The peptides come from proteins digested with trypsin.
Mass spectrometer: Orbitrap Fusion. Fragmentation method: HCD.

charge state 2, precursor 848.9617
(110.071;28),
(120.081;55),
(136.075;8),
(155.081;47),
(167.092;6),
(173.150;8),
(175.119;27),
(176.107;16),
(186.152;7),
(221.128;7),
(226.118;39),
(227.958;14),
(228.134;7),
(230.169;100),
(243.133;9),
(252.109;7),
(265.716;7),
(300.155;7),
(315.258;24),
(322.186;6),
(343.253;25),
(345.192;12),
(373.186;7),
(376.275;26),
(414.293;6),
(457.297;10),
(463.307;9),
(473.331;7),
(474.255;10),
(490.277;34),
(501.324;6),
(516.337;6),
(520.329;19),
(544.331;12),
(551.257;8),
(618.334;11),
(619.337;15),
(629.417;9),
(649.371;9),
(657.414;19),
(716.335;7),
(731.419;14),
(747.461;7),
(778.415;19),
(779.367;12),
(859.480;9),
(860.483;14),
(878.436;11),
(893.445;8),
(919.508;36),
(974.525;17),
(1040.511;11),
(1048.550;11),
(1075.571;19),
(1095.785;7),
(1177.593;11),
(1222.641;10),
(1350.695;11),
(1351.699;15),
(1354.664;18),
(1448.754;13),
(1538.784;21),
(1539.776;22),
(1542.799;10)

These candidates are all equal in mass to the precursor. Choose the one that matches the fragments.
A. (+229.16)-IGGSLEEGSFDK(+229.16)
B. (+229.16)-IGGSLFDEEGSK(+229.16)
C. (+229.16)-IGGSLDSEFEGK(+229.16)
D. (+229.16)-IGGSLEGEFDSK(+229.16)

B fits best.

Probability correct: 0.99
Marked peaks: 120.081 -> F immonium | 230.169 -> intact tag | 315.258 -> a1 | 343.253 -> b1 | 376.275 -> y1 | 457.297 -> b3 | 463.307 -> y2 | 516.337 -> a4 | 520.329 -> y3 | 544.331 -> b4 | 629.417 -> a5 | 649.371 -> y4 | 657.414 -> b5 | 778.415 -> y5 | 893.445 -> y6 | 919.508 -> b7 | 1040.511 -> y7 | 1048.550 -> b8 | 1177.593 -> b9 | 1354.664 -> y11